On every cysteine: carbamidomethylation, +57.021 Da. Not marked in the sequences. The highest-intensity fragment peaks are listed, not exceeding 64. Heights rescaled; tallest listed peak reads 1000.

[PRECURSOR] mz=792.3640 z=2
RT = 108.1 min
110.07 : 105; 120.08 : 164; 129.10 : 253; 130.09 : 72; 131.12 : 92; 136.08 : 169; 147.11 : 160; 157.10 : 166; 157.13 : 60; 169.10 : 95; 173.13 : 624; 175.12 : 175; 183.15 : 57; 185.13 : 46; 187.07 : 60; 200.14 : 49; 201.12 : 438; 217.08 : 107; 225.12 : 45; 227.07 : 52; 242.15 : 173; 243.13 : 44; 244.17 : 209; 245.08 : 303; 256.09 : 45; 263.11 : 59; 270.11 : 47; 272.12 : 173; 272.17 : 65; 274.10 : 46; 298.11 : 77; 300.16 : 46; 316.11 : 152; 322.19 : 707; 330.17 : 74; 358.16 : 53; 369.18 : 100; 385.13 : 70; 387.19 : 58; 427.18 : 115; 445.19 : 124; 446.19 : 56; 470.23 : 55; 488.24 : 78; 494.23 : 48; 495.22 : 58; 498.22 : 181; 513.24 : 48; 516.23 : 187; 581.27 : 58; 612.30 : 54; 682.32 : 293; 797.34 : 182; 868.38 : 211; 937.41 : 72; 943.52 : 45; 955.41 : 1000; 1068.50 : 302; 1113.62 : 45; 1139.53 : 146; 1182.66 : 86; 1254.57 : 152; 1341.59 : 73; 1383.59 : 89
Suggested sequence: SLEDAISADTSGDFR [0.99]
Modified residues: none; Molecular formula: C65H102N18O28; Mass error: +1.5 ppm; Intensity explained: 72%; Bond coverage: 12 of 14; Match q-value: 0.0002; Species: Caenorhabditis elegans; Measured neutral mass: 1582.713 Da
Ion assignments:
mz,ion
120.08,Imm-F
157.13,int. AI-CO
173.13,a2
175.12,y1
185.13,int. AI
187.07,int. DA
201.12,b2
217.08,int. DT
225.12,int. LE-H2O
227.07,int. ED-H2O
243.13,int. LE
245.08,int. ED
256.09,int. SAD-H2O
274.10,int. SAD
298.11,int. EDA-H2O
300.16,int. DAI
316.11,int. EDA
322.19,y2
330.17,b3
358.16,int. LED
387.19,int. DAIS
427.18,b4-H2O
445.19,b4
488.24,a5
494.23,y4
498.22,b5-H2O
516.23,b5
581.27,y5
682.32,y6
797.34,y7
868.38,y8
937.41,y9-H2O
955.41,y9
1068.50,y10
1139.53,y11
1254.57,y12
1383.59,y13

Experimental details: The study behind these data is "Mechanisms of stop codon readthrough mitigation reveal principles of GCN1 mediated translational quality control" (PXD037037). The study's record names Caenorhabditis elegans and Homo sapiens. Proteins were digested with trypsin. Mass spectrometer Q Exactive HF, fragmentation HCD.